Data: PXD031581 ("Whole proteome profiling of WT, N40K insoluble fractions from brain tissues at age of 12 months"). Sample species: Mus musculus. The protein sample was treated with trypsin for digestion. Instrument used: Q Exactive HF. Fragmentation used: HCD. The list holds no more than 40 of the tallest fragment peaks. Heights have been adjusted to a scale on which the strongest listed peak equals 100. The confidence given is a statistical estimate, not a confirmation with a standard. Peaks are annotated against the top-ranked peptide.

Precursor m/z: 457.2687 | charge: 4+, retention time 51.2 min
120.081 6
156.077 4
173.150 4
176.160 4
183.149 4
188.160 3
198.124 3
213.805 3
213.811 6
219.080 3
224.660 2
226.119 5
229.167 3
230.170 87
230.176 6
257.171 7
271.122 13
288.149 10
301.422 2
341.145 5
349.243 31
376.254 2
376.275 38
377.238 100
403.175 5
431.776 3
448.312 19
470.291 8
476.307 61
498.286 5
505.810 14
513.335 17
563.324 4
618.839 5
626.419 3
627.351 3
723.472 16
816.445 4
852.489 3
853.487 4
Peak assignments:
y1 376.275
y2 513.335
y2 2+ 257.171
y3 626.419
y4 723.472
y6 2+ 505.810
y7 2+ 563.324
y8 2+ 627.351
b1 377.238
b2 476.307
b5 816.445
y5-NH3 2+ 431.776
y8-NH3 2+ 618.839
a1 349.243
a2 448.312
int(PQ-CO) 198.124
int(PQ) 226.119
int(MR) 288.149
int(PQD) 341.145
int(DMR) 403.175
int(MRPL) 498.286
F immonium 120.081
cleaved tag 230.170
Sequence: [TMT6plex]-FVPQDMRPLHK[TMT6plex], probability 0.99
Modifications: a TMT 6/10/11-plex tag on the N-terminus and a TMT 6/10/11-plex tag on K11 | Formula: C78[13C]8H138N20[15N]2O19S | Calculated monoisotopic mass: 1825.0438 Da | Mass error: +1.0 ppm | Intensity explained: 85% | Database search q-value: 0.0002 | Source protein: Dedicator of cytokinesis protein 4 (Dock4, P59764) | Protein positions: 1573-1583 | Stretches of unproven order: M6-R7